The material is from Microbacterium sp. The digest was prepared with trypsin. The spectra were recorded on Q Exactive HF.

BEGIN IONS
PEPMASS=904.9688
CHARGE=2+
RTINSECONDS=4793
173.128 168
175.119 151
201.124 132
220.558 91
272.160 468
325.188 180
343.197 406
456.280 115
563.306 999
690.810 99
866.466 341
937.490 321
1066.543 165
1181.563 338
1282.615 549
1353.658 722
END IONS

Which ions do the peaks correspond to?
173.128 [a2+]; 175.119 [y1+]; 201.124 [b2+]; 272.160 [b3+]; 325.188 [b4-H2O+]; 343.197 [b4+]; 456.280 [b5+]; 563.306 [y5+]; 866.466 [y8+]; 937.490 [y9+]; 1066.543 [y10+]; 1181.563 [y11+]; 1282.615 [y12+]; 1353.658 [y13+]

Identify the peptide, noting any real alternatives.
SLAALATDEAGFVPGPHR
Probability correct: 99%
Not ruled out: nothing close

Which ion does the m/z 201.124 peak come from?
The ion observed at m/z 201.124 is b2+. It represents the first 2 residues (SL), charge 1+.

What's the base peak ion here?
m/z 563.306 represents y5+, namely the last 5 residues (PGPHR), charge 1+.

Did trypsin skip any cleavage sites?
There are none.